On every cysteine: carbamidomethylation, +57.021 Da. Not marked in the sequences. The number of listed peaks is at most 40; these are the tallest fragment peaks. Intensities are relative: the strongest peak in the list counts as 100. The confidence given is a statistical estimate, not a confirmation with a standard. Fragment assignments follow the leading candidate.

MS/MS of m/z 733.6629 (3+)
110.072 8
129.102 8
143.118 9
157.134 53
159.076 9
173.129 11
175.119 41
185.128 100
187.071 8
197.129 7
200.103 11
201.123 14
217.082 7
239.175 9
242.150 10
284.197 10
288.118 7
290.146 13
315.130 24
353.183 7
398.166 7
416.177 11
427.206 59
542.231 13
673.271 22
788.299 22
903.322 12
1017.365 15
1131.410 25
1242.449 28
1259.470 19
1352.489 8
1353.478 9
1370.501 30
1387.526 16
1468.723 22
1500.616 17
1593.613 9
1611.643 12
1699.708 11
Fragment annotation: {"y1+": 175.119, "y2+": 290.146, "y3+": 427.206, "y4+": 542.231, "y5+": 673.271, "y6+": 788.299, "y7+": 903.322, "y8+": 1017.365, "y9+": 1131.410, "y10+": 1259.470, "y11+": 1387.526, "y12+": 1500.616, "y14+": 1699.708, "b2+": 185.128, "b3+": 284.197, "y10-NH3+": 1242.449, "y11-NH3+": 1370.501, "y13-NH3+": 1611.643, "a2+": 157.134, "internal DA-CO": 159.076, "internal VT-CO": 173.129, "internal DA": 187.071, "internal AQ": 200.103, "internal VT": 201.123, "internal TD": 217.082, "internal QL": 242.150, "internal TDA": 288.118, "internal DAQ": 315.130, "internal TDAQ": 416.177, "imm. H": 110.072}
Interpretation: IAVTDAQLQQNNDDMDHDR
Probability: 99%
Formula: C87H139N29O36S
Calculated mass: 2197.9658 Da
Precursor mass error: +0.5 ppm
Cleavages seen: 15 of 18
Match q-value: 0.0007
Protein: E1 ubiquitin-activating enzyme (LOC118269427, A0A2H1X2R9)
Residues: 795-813

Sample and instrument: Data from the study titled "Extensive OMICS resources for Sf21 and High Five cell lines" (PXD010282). Organisms in this study: Spodoptera frugiperda and Trichoplusia ni. Experimental condition: strain: Sf21; material: cells; extract: tryptic peptides, high pH reversed-phase prefractionated; method: MaxQuant Andromeda peak list, HCD FTMS. The protease used was trypsin. The software merged each recognised isotope cluster into one peak at charge 1.